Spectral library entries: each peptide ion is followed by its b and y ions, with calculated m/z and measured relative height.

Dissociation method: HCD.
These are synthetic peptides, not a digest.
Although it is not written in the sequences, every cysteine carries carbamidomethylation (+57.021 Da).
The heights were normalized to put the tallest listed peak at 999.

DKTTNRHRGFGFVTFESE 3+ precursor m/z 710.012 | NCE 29
<148.060, 519> <y1>,
<235.092, 849> <y2>,
<244.129, 30> <b2>,
<364.135, 60> <y3>,
<505.268, 10> <b8++>,
<511.203, 10> <y4>,
<607.313, 20> <b10++>,
<635.824, 30> <b11++>,
<709.358, 500> <b12++>,
<716.369, 20> <b6>,
<758.892, 310> <b13++>,
<809.416, 410> <b14++>,
<882.950, 500> <b15++>,
<892.429, 20> <y15++>,
<942.953, 80> <y16++>,
<947.471, 999> <b16++>,
<990.987, 100> <b17++>

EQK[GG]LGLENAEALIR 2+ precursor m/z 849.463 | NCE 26
<175.119, 110> <y1>,
<258.108, 40> <b2>,
<288.203, 70> <y2>,
<401.287, 80> <y3>,
<472.324, 100> <y4>,
<500.246, 230> <b3>,
<601.367, 80> <y5>,
<613.330, 100> <b4>,
<670.352, 20> <b5>,
<672.404, 90> <y6>,
<720.912, 390> <y12++>,
<783.436, 180> <b6>,
<784.941, 30> <y13++>,
<786.447, 200> <y7>,
<912.479, 30> <b7>,
<915.489, 300> <y8>,
<1028.573, 150> <y9>,
<1085.595, 999> <y10>,
<1097.559, 10> <b9>,
<1198.679, 519> <y11>,
<1226.601, 20> <b10>,
<1297.638, 10> <b11>,
<1410.722, 20> <b12>,
<1440.817, 70> <y12>,
<1523.806, 20> <b13>

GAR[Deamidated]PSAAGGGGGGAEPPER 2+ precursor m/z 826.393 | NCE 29
<129.066, 70> <b2>,
<175.119, 30> <y1>,
<286.151, 210> <b3>,
<401.214, 20> <y3>,
<498.267, 539> <y4>,
<541.273, 20> <b6>,
<591.779, 10> <y14++>,
<612.310, 30> <b7>,
<627.310, 40> <y5>,
<635.295, 10> <y15++>,
<674.816, 60> <b17++>,
<683.821, 999> <y16++>,
<698.347, 10> <y6>,
<755.368, 30> <y7>,
<762.363, 40> <y17++>,
<812.390, 40> <y8>,
<926.433, 70> <y10>,
<983.454, 110> <y11>,
<1040.476, 340> <y12>,
<1111.513, 250> <y13>,
<1154.518, 30> <b15>,
<1182.550, 70> <y14>,
<1269.582, 40> <y15>,
<1348.624, 20> <b17>,
<1366.635, 490> <y16>

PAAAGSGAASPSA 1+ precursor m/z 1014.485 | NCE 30
<169.097, 110> <b2>,
<177.087, 20> <y2>,
<240.134, 440> <b3>,
<274.140, 589> <y3>,
<311.171, 519> <b4>,
<361.172, 240> <y4>,
<368.193, 220> <b5>,
<432.209, 40> <y5>,
<455.225, 280> <b6>,
<503.246, 20> <y6>,
<512.246, 320> <b7>,
<560.267, 60> <y7>,
<583.283, 799> <b8>,
<647.299, 50> <y8>,
<654.321, 839> <b9>,
<704.321, 80> <y9>,
<741.353, 999> <b10>,
<775.358, 60> <y10>,
<838.405, 60> <b11>,
<846.395, 40> <y11>,
<925.437, 80> <b12>

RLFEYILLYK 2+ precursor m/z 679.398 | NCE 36
<147.113, 440> <y1>,
<310.176, 579> <y2>,
<355.187, 20> <b5++>,
<411.729, 30> <b6++>,
<423.260, 120> <y3>,
<468.271, 20> <b7++>,
<536.344, 40> <y4>,
<546.303, 190> <b4>,
<709.367, 549> <b5>,
<822.451, 829> <b6>,
<935.535, 999> <b7>,
<1048.619, 559> <b8>,
<1211.682, 80> <b9>

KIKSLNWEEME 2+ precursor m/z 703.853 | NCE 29
<148.060, 749> <y1>,
<242.186, 180> <b2>,
<279.101, 999> <y2>,
<370.281, 140> <b3>,
<408.144, 110> <y3>,
<435.763, 50> <b7++>,
<457.313, 30> <b4>,
<500.285, 150> <b8++>,
<537.186, 60> <y4>,
<564.806, 659> <b9++>,
<570.397, 150> <b5>,
<630.326, 260> <b10++>,
<684.440, 180> <b6>,
<723.265, 50> <y5>,
<837.308, 20> <y6>,
<870.520, 180> <b7>,
<999.562, 280> <b8>,
<1128.605, 450> <b9>,
<1165.519, 100> <y9>,
<1259.645, 70> <b10>,
<1278.604, 40> <y10>

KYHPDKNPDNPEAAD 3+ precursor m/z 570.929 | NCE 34
<134.045, 999> <y1>,
<205.082, 549> <y2>,
<276.119, 50> <y3>,
<292.166, 100> <b2>,
<429.224, 500> <b3>,
<502.214, 20> <y5>,
<526.277, 30> <b4>,
<548.265, 90> <b9++>,
<605.286, 300> <b10++>,
<641.304, 140> <b5>,
<653.812, 90> <b11++>,
<710.310, 60> <y13++>,
<718.334, 320> <b12++>,
<753.852, 430> <b13++>,
<769.399, 20> <b6>,
<789.371, 90> <b14++>,
<883.442, 30> <b7>,
<1095.522, 40> <b9>,
<1209.565, 60> <b10>

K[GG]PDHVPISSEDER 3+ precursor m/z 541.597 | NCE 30
<175.119, 50> <y1>,
<296.646, 140> <b4++>,
<304.162, 300> <y2>,
<340.198, 10> <b2>,
<346.180, 180> <b5++>,
<361.651, 20> <y6++>,
<394.706, 260> <b6++>,
<419.188, 50> <y3>,
<451.248, 90> <b7++>,
<455.225, 10> <b3>,
<466.720, 669> <y8++>,
<494.764, 40> <b8++>,
<516.254, 40> <y9++>,
<548.231, 50> <y4>,
<592.284, 440> <b4>,
<635.263, 180> <y5>,
<660.315, 30> <b11++>,
<690.823, 30> <y12++>,
<691.352, 659> <b5>,
<722.295, 999> <y6>,
<835.379, 200> <y7>,
<901.489, 30> <b7>,
<932.432, 569> <y8>

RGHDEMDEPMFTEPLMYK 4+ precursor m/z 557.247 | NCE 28
<147.113, 40> <y1>,
<233.611, 30> <b4++>,
<298.133, 90> <b5++>,
<310.176, 80> <y2>,
<326.180, 90> <y5++>,
<351.189, 30> <b3>,
<356.479, 10> <b9+++>,
<363.653, 10> <b6++>,
<421.167, 420> <b7++>,
<441.217, 100> <y3>,
<466.216, 50> <b4>,
<485.688, 639> <b8++>,
<514.760, 10> <y8++>,
<534.214, 999> <b9++>,
<554.301, 30> <y4>,
<595.258, 60> <b5>,
<599.734, 190> <b10++>,
<651.353, 500> <y5>,
<673.269, 30> <b11++>,
<723.792, 10> <b12++>,
<726.299, 70> <b6>,
<780.396, 100> <y6>,
<841.326, 100> <b7>,
<881.444, 270> <y7>,
<970.368, 170> <b8>,
<1028.512, 130> <y8>,
<1198.462, 60> <b10>

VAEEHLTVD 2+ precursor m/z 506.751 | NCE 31
<134.045, 536> <y1>,
<171.113, 669> <b2>,
<233.113, 330> <y2>,
<283.632, 21> <b5++>,
<300.155, 21> <b3>,
<340.174, 51> <b6++>,
<390.698, 155> <b7++>,
<447.245, 21> <y4>,
<566.257, 288> <b5>,
<584.304, 155> <y5>,
<679.341, 360> <b6>,
<713.346, 93> <y6>,
<780.389, 999> <b7>,
<842.389, 391> <y7>,
<879.457, 62> <b8>,
<913.426, 618> <y8>